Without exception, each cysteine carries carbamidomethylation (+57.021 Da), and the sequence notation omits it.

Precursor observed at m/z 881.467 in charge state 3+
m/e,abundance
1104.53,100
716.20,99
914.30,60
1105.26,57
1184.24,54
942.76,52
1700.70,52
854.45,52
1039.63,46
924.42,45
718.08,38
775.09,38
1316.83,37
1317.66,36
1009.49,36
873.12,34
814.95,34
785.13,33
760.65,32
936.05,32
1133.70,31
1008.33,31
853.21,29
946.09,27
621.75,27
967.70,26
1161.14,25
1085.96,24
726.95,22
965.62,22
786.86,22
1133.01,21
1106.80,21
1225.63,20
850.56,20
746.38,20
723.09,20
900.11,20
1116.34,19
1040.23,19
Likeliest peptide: FGDDPAIVGGIALLDDMPVTVIGTQK
Estimated confidence: possible
Peak assignments: y22^2 1104.53, b7 716.20, y18^2 914.30, y9 942.76, b17 1700.70, b16^2 785.13, y7 746.38, b21-18^2 1040.23

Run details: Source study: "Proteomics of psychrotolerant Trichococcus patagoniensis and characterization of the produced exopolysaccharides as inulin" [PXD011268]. Source species: Trichococcus patagoniensis. Enzyme used for proteolysis: trypsin. These are CID spectra acquired on LTQ Orbitrap. Fragments were measured at unit resolution, so match them within 0.5 m/z.